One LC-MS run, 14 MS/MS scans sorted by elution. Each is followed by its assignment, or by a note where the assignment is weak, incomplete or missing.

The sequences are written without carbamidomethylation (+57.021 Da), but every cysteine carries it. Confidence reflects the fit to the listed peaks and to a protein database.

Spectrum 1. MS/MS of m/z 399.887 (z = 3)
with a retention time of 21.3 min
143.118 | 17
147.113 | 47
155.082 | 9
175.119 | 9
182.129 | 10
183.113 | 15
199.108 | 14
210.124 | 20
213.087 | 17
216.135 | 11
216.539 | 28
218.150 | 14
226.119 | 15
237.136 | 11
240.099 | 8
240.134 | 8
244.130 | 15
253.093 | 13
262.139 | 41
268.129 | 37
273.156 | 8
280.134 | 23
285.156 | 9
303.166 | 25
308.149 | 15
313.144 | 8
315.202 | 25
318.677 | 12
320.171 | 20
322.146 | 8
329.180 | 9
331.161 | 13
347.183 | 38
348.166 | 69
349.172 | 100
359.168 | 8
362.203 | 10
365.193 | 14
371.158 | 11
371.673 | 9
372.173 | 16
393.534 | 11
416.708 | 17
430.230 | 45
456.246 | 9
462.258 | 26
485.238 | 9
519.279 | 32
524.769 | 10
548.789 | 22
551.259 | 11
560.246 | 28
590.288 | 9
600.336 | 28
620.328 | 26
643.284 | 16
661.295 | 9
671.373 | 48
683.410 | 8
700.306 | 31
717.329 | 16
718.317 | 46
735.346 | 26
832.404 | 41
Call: EQEKPTGLPAK
Est. probability: 0.70
Other possibilities: SAPAPSKPLSDK - 0.15
Fragment assignments under the best match: 147.113 is y1, 218.150 is y2, 240.099 is b2-H2O, 315.202 is y3, 348.166 is b6-H2O++, 462.258 is y9-NH3++, 683.410 is y7

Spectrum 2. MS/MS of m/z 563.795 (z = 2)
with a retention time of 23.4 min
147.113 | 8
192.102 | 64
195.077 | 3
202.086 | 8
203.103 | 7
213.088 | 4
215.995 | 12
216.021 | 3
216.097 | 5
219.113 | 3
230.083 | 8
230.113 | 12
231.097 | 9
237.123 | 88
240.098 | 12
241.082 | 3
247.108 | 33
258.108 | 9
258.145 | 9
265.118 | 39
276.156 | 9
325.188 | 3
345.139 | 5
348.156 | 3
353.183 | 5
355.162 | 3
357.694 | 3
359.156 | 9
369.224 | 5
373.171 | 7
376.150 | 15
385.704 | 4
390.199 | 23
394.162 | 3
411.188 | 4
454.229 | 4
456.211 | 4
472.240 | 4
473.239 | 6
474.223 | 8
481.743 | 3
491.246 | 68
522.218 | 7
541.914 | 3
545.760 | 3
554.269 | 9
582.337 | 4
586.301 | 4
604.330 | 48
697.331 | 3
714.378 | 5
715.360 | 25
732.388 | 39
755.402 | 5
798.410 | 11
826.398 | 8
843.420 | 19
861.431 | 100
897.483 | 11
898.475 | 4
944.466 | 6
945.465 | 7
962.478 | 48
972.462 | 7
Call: TQVSEAAAPPR
Est. probability: 0.90
Other possibilities: none close
Modifications: none | Elemental formula: C47H79N15O17 | From protein: Surfeit locus protein 6 (SURF6, Q0VCY3) | Location: 35-45 | Order taken from the database: T1-Q2, S4-E5, P9-R11
Fragment assignments: 213.088 is b2-NH3, 230.113 is b2, 369.224 is y3, 582.337 is y6, 798.410 is y8, 897.483 is y9

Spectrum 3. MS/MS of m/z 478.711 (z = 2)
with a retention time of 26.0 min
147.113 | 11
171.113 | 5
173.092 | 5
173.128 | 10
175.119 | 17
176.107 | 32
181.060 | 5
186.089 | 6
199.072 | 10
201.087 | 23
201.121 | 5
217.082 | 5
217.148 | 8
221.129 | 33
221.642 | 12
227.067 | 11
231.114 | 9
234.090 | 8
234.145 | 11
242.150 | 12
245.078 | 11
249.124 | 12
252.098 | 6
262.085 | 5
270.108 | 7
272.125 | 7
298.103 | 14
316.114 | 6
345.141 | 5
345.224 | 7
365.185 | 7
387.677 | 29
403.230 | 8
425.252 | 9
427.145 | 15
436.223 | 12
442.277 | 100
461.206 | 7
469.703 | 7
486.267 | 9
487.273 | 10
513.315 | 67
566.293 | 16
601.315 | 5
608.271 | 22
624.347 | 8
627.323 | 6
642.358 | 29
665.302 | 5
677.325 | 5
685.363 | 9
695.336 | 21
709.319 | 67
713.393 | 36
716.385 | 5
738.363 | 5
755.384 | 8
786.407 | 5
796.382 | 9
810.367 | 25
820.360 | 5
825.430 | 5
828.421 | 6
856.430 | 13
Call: CTEYLDR
Est. probability: 0.90
Other possibilities: none close
Modifications: only the fixed ones | Elemental formula: C39H61N11O15S | From protein: Vacuolar protein sorting-associated protein 4B (VPS4B, Q0VD48) | Location: 62-68 | Order taken from the database: L5-D6
Fragment assignments: 175.119 is y1, 234.090 is a2, 262.085 is b2, 403.230 is y3, 469.703 is precursor-H2O++, 566.293 is y4, 677.325 is y5-H2O, 695.336 is y5, 796.382 is y6
Further peaks fit a co-eluting peptide: FTTGDAMSK (2+, m/z 479.22): 147.113 is y1, 234.145 is y2, 249.124 is b2, 365.185 is y3, 436.223 is y4, 608.271 is y6, 709.319 is y7, 810.367 is y8

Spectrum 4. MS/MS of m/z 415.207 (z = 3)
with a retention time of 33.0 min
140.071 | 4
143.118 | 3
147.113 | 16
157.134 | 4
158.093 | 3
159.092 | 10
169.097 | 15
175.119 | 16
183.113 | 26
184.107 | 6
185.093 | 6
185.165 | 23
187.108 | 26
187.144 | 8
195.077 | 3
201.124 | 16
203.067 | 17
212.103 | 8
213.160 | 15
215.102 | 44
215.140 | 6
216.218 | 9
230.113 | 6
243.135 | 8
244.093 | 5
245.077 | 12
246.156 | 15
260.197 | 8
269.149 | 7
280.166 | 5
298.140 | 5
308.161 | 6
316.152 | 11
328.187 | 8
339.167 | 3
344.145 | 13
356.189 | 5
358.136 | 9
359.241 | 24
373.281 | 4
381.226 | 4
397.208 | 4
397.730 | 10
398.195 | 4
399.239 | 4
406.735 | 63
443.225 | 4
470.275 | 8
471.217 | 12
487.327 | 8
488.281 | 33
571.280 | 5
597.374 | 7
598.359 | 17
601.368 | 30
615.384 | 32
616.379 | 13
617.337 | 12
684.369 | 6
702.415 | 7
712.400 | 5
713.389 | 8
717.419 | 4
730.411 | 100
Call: GSWTQLSHAEK
Est. probability: 0.70
Other possibilities: none close
Fragment assignments: 147.113 is y1, 159.092 is immonium W, 571.280 is y5, 684.369 is y6

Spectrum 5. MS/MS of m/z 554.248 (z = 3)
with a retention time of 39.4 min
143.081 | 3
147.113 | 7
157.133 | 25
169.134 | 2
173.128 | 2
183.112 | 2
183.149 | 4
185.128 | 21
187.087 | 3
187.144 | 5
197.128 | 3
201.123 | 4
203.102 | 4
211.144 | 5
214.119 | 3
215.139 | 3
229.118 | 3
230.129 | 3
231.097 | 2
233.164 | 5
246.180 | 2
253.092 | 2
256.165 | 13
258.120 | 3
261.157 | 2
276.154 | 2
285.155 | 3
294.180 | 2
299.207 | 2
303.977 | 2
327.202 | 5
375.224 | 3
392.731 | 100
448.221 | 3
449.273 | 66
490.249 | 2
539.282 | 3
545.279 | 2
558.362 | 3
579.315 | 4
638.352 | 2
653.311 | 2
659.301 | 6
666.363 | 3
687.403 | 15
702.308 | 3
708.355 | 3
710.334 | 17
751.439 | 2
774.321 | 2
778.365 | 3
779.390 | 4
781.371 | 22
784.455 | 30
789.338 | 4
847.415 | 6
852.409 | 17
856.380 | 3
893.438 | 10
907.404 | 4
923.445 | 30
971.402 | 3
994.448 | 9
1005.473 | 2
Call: AWMEENEEGTHSLK
Est. probability: 0.45
Other possibilities: IDDPTDSKPEDWDK - 0.20
Fragment assignments under the best match: 147.113 is y1, 230.129 is a2, 258.120 is b2, 702.308 is y12++
Further peaks fit a co-eluting peptide: ALAAAGYDVEK (2+, m/z 554.29): 185.128 is b2, 256.165 is b3, 276.154 is y2, 327.202 is b4, 375.224 is y3, 490.249 is y4, 653.311 is y5, 710.334 is y6, 781.371 is y7, 852.409 is y8, 923.445 is y9

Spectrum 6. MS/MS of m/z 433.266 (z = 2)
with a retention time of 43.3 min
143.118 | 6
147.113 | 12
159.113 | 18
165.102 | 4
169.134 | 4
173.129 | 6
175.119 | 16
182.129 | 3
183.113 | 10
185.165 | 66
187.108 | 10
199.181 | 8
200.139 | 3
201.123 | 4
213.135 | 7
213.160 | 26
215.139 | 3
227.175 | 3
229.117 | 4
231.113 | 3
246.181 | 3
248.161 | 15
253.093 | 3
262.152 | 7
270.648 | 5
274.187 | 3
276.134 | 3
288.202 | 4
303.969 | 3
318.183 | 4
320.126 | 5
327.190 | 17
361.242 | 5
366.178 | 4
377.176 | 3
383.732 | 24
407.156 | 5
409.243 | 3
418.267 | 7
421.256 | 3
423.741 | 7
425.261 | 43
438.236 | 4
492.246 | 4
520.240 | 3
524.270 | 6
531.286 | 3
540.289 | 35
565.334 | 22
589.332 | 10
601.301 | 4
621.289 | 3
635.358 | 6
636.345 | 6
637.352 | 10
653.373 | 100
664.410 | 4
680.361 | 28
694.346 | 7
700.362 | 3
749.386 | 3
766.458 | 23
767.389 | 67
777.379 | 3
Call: VLLDHLR
Est. probability: 0.99
Other possibilities: none close
Modifications: none | Elemental formula: C39H68N12O10 | Order taken from the database: none
Fragment assignments: 175.119 is y1, 185.165 is a2, 199.181 is internal LL-CO, 201.123 is internal LD-CO, 213.160 is b2, 227.175 is internal LL, 229.117 is internal LD, 253.093 is internal DH, 270.648 is y4++, 288.202 is y2, 318.183 is y5-H2O++, 327.190 is y5++, 366.178 is internal LDH, 383.732 is y6++, 425.261 is y3, 540.289 is y4, 635.358 is y5-H2O, 636.345 is y5-NH3, 653.373 is y5, 766.458 is y6
Further peaks fit a co-eluting peptide: VSDFGLTK (2+, m/z 433.73): 147.113 is y1, 187.108 is b2, 248.161 is y2, 361.242 is y3, 418.267 is y4, 565.334 is y5, 680.361 is y6, 767.389 is y7

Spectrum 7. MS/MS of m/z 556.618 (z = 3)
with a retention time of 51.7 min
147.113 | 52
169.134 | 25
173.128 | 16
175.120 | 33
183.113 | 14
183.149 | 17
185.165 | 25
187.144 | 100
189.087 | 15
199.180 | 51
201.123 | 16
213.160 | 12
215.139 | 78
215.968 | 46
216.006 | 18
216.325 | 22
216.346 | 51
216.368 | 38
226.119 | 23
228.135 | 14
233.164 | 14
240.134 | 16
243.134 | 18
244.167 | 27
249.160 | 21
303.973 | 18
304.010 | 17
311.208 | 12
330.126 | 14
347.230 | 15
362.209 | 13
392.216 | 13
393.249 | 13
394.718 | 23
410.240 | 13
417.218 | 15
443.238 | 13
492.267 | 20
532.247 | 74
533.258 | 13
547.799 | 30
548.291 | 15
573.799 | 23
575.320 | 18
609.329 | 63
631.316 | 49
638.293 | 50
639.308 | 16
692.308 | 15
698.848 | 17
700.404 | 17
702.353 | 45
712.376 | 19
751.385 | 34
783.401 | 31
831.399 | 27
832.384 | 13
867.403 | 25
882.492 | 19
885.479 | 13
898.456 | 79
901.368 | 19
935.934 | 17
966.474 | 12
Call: AGPIAVQEAEAVDNQR
Est. probability: 0.99
Other possibilities: none close
Modifications: none | Elemental formula: C69H114N22O26 | Order taken from the database: A1-P3, I4-A5, V6-A9, N14-Q15
Fragment assignments: 175.120 is y1, 226.119 is b3, 410.240 is b5, 417.218 is y3, 532.247 is y4, 631.316 is y5, 702.353 is y6, 831.399 is y7, 966.474 is b10

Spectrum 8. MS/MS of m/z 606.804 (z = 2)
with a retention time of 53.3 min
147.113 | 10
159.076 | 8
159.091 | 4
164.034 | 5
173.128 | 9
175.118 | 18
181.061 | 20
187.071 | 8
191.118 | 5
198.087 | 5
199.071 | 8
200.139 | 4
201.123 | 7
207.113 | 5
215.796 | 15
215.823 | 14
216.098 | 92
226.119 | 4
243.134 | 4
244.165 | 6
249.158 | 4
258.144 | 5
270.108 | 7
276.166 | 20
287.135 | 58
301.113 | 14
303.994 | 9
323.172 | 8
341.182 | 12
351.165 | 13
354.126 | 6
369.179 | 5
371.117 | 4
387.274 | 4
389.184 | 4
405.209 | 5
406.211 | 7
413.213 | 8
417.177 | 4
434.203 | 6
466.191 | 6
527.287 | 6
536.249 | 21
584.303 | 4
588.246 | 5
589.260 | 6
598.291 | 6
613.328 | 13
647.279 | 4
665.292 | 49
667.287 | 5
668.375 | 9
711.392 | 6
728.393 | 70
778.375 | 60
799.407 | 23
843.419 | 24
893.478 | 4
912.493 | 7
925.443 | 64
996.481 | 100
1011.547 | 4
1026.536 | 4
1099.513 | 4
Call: DANLWSLHEK
Est. probability: 0.90
Other possibilities: none close
Modifications: none | Elemental formula: C54H81N15O17 | From protein: Serine hydroxymethyltransferase, cytosolic (SHMT1, Q5E9P9) | Location: 11-20 | Order taken from the database: D1-A2, S6-L7, H8-E9
Fragment assignments: 147.113 is y1, 159.076 is a2, 159.091 is immonium W, 187.071 is b2, 258.144 is y2-H2O, 301.113 is b3, 413.213 is y3, 598.291 is precursor-NH3++, 613.328 is y5, 799.407 is y6, 912.493 is y7, 1026.536 is y8

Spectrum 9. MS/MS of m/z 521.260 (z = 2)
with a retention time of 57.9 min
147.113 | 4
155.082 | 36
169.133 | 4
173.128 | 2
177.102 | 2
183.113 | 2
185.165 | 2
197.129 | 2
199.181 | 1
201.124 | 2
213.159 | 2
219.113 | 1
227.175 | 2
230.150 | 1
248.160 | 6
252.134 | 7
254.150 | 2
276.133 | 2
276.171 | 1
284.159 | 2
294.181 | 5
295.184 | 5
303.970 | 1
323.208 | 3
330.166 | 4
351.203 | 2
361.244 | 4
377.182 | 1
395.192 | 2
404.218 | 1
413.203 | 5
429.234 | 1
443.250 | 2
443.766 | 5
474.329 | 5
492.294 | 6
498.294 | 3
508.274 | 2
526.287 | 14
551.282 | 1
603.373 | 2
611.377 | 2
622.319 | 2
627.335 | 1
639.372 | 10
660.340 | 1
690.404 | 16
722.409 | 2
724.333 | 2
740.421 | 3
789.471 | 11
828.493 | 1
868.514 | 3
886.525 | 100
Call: GFIM[Oxidation]AEVMK
Est. probability: 0.60
Other possibilities: GFIMAEVM[Oxidation]K - 0.30
From protein: Obg-like ATPase 1 (OLA1, Q2HJ33) | Location: 341-349
Fragment assignments under the best match: 147.113 is y1, 177.102 is a2, 660.340 is y6-CH4SO, 724.333 is y6

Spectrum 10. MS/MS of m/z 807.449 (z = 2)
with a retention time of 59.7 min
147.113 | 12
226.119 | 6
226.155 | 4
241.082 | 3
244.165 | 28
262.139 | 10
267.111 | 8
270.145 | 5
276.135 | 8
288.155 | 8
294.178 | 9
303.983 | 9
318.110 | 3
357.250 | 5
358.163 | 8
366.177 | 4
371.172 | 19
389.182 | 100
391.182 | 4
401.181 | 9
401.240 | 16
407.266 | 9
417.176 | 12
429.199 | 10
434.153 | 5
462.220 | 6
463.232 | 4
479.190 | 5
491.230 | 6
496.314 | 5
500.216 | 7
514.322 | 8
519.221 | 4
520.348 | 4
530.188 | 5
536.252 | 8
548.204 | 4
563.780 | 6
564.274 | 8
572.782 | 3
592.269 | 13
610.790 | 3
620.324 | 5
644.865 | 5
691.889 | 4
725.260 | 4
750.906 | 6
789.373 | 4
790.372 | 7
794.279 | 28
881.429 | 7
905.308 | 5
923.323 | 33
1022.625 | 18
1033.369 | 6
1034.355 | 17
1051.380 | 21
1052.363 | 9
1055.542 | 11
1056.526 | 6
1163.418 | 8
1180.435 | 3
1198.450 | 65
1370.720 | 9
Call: IPDHEPTPGVTILPK
Est. probability: 0.99
Other possibilities: none close
Modifications: none | Elemental formula: C74H120N18O22 | From protein: Ribosome binding protein 1 (RRBP1, F1MDC1) | Location: 83-97 | Order taken from the database: P2-D3, P6-T7, P8-T11
Fragment assignments: 147.113 is y1, 226.155 is y2-H2O, 244.165 is y2, 357.250 is y3, 463.232 is b4, 563.780 is b11-H2O++, 564.274 is a5, 572.782 is b11++, 592.269 is b5, 620.324 is b12-H2O++, 644.865 is y12++, 750.906 is y14++, 790.372 is b7, 1022.625 is y10, 1370.720 is b13

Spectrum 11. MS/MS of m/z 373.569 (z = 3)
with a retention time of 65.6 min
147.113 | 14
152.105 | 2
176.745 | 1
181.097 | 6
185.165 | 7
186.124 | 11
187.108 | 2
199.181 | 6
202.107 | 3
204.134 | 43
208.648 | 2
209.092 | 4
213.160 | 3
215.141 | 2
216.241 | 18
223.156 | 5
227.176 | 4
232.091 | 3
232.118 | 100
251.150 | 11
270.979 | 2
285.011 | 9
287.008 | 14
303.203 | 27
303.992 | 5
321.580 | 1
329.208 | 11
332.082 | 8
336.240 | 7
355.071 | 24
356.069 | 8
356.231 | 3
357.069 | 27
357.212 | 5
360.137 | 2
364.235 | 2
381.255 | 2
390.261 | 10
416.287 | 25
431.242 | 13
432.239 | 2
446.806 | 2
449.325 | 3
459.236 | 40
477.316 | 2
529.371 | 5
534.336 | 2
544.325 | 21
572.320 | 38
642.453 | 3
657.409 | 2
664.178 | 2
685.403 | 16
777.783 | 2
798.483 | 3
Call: EPLHIILVGK
Est. probability: 0.99
Other possibilities: none close
Modifications: none | Elemental formula: C53H91N13O13 | From protein: GTPase IMAP family member 8 (GIMAP8, F1N555) | Location: 482-491 | Order taken from the database: E1-P2
Fragment assignments: 147.113 is y1, 152.105 is y3++, 186.124 is y2-H2O, 187.108 is y2-NH3, 204.134 is y2, 208.648 is y4++, 209.092 is b2-H2O, 303.203 is y3, 364.235 is internal LHI, 390.261 is y7++, 416.287 is y4, 446.806 is y8++, 459.236 is b4-H2O, 477.316 is internal LHII, 529.371 is y5, 572.320 is b5-H2O, 642.453 is y6, 685.403 is b6-H2O, 798.483 is b7-H2O

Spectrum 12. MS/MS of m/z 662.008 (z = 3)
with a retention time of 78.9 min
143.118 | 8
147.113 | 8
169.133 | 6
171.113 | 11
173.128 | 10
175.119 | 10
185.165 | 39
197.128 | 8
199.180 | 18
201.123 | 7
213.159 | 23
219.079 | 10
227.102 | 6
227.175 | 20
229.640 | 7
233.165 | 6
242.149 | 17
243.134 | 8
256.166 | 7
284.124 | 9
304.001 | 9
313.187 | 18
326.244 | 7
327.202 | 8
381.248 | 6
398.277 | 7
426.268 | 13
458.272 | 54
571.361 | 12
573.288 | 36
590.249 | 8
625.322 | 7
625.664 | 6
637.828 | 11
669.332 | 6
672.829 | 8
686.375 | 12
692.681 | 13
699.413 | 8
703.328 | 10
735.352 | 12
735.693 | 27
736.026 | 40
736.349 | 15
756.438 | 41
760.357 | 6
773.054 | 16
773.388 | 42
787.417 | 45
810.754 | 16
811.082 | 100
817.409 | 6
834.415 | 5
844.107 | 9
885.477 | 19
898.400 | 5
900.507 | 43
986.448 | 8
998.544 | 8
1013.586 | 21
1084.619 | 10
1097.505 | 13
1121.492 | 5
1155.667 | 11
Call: AM[Oxidation]IEEIGPELEGQIPVSR
Est. probability: 0.99
Other possibilities: none close
Modifications: oxidation on M2 | Elemental formula: C85H142N22O30S | From protein: MHC class II DM alpha-chain (BoLA-DMA, Q30261) | Location: 107-124 | Order taken from the database: A1-M2, I3-E5, P8-E9, P15-S17
Fragment assignments: 175.119 is y1, 219.079 is b2, 229.640 is y4++, 458.272 is y4, 571.361 is y5, 590.249 is b5, 699.413 is y6, 703.328 is b6, 756.438 is y7, 760.357 is b7, 885.477 is y8, 986.448 is b9

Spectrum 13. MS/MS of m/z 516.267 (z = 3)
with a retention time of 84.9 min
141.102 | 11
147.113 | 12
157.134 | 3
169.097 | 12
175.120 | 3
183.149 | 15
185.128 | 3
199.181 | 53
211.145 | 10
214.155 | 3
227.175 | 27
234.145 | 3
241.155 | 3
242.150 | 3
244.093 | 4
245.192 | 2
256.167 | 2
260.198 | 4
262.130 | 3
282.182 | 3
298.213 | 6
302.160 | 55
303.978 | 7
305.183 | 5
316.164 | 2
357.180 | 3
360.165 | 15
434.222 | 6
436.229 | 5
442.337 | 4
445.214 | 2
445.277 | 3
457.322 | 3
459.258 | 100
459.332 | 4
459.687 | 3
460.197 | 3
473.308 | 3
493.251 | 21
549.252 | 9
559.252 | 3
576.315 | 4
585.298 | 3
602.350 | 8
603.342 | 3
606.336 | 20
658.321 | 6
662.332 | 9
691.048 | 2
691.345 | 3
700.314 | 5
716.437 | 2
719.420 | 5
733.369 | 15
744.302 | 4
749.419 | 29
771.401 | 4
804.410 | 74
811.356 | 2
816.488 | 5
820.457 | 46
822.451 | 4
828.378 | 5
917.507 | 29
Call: IQDDIDQIIGFNR
Est. probability: 0.90
Other possibilities: none close
Modifications: none | Elemental formula: C67H107N19O23 | Order taken from the database: I1-Q2, D4-I5, F11-N12
Fragment assignments: 175.120 is y1, 214.155 is a2, 242.150 is b2, 357.180 is b3, 436.229 is y3, 493.251 is y4, 585.298 is b5, 606.336 is y5, 700.314 is b6, 719.420 is y6, 811.356 is b7-NH3, 828.378 is b7

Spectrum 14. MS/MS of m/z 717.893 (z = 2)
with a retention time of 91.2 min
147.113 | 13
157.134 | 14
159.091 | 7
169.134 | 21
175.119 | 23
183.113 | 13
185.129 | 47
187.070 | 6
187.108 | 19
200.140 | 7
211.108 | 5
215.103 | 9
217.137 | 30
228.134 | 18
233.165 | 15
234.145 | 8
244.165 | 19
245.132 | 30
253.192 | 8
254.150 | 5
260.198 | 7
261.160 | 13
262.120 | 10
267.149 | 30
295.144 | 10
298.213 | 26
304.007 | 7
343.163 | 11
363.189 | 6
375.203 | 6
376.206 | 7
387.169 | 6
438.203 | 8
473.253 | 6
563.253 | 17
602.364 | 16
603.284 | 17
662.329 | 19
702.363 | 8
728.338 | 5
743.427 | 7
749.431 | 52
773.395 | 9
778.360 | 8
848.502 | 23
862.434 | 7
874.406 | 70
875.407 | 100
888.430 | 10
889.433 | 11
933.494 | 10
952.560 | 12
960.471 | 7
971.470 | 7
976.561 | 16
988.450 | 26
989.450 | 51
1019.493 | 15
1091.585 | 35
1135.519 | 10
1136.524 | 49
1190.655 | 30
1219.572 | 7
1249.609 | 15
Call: LMVDQVFTQVVR
Est. probability: 0.99
Other possibilities: none close
Modifications: none | Elemental formula: C64H107N17O18S | Order taken from the database: L1-M2, T8-V11
Fragment assignments: 175.119 is y1, 217.137 is a2, 245.132 is b2, 343.163 is internal VDQ, 375.203 is internal QVF, 602.364 is y5, 749.431 is y6, 848.502 is y7, 976.561 is y8, 1091.585 is y9, 1190.655 is y10
Further peaks fit a co-eluting peptide: LALFNPDVSWDR (2+, m/z 716.87): 185.129 is b2, 298.213 is b3, 662.329 is y5, 874.406 is y7, 988.450 is y8, 1135.519 is y9

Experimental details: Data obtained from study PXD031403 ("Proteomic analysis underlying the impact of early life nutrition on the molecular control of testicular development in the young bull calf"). Origin (species): Bos taurus. Conditions of this sample: material: testes parenchyma. Proteins were digested with trypsin. Spectra were recorded on Q Exactive using HCD fragmentation.